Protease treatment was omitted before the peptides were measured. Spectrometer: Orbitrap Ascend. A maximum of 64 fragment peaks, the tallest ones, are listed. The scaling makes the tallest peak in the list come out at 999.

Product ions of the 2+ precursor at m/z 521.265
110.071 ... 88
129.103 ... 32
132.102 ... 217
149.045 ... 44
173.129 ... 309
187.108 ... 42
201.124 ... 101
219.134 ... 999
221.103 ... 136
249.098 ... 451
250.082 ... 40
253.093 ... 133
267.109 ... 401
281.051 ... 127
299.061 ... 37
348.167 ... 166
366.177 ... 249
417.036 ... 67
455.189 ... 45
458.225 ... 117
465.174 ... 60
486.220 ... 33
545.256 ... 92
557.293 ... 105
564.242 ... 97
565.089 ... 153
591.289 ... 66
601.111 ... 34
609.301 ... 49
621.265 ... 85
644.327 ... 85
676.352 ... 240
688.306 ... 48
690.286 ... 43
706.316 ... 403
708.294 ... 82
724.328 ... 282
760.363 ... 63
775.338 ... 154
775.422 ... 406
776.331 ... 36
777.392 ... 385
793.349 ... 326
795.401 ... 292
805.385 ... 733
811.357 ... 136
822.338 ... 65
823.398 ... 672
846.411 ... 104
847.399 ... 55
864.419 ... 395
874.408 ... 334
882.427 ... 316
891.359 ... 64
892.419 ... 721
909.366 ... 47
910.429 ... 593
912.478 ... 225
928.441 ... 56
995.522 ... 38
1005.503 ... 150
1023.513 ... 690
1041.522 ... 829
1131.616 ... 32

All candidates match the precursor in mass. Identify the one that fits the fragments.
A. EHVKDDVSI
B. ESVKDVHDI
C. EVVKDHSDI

A, EHVKDDVSI.

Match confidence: high
Peak assignments:
y2: 219.134
precursor: 1041.522
b7-H2O: 805.385
b8-H2O: 892.419
b7: 823.398
b8: 910.429
b2-H2O: 249.098
y7: 775.422
b6-H2O: 706.316
b2: 267.109
a8: 882.427
a7: 795.401
b6: 724.328
b3: 366.177
y6: 676.352
y8: 912.478
y1: 132.102
b3-H2O: 348.167
int. VKDD: 458.225
y2-H2O: 201.124
imm H: 110.071
b5-H2O: 591.289
b5: 609.301
int. VS: 187.108